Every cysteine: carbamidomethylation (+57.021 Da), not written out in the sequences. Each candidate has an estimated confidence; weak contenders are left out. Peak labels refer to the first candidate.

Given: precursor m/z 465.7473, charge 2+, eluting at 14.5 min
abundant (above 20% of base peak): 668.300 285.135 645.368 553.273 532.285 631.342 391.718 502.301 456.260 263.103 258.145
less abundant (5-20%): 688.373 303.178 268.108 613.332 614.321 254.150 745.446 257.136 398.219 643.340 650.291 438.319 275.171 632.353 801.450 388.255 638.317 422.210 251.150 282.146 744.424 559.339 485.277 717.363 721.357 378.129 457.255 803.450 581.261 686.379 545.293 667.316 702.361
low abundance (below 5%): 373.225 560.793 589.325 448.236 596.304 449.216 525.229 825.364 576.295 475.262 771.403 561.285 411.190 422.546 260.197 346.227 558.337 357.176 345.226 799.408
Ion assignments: y2 +QK 275.17, y3 +L 388.26, y4 +N 502.30, y5 +E 631.34, y6 +L 744.42, y7 +G 801.45, y2-NH3 258.15, y4-NH3 485.28, y5-H2O 613.33, y5-NH3 614.32, b3-H2O 282.15, b4-H2O 411.19, b5-H2O 525.23, b6-H2O 638.32
Candidate: EGLENLQK (confidence 99%)
Modifications: none
Molecular formula: C39H67N11O15
Monoisotopic mass: 929.4818 Da
Bond coverage: 6 of 7
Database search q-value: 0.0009
Source protein: FHA domain/tetratricopeptide repeat protein (MXAN_2520, Q1D9D4)
Neutral mass: 929.480 Da
Order taken from the database: Q7-K8

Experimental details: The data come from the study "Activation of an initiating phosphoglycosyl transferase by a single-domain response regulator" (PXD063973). organism=Myxococcus xanthus DK 1622. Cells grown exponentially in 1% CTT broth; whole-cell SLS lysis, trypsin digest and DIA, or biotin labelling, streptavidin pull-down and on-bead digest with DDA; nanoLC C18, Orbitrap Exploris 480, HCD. Conditions of this sample: strain: DK1622 background; material: cells. Digestion of the proteins employed trypsin. Measured on Orbitrap Exploris 480 (HCD).